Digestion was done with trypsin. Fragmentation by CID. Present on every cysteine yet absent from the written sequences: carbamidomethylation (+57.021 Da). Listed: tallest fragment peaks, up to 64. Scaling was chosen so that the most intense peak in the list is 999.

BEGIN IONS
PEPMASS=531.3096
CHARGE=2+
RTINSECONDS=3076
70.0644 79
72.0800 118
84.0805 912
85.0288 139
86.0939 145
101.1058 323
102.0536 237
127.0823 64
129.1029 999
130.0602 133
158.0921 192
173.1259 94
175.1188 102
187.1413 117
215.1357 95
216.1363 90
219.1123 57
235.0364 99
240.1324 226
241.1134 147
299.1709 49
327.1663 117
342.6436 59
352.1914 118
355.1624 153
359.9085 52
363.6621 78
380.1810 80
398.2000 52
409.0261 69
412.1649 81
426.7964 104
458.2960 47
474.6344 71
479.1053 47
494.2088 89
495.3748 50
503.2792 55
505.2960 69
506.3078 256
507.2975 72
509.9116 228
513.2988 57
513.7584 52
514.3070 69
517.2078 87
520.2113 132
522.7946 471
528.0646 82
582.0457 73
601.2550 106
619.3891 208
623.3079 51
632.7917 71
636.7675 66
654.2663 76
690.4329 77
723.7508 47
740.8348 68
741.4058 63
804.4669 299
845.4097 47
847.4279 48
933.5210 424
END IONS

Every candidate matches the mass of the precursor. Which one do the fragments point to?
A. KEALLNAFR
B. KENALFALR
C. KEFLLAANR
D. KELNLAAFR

KENALFALR, candidate B.

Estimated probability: 99%
Fragment ions: imm K-NH3 at 84.0805, imm L/I at 86.0939, a1 at 101.1058, imm E at 102.0536, y1-NH3 at 158.0921, y1 at 175.1188, b2-H2O at 240.1324, int. NAL at 299.1709, b6 2+ at 352.1914, b3-NH3 at 355.1624, y4 at 506.3078, p-NH3 2+ at 522.7946, y5 at 619.3891, y6 at 690.4329, y7 at 804.4669, y8 at 933.5210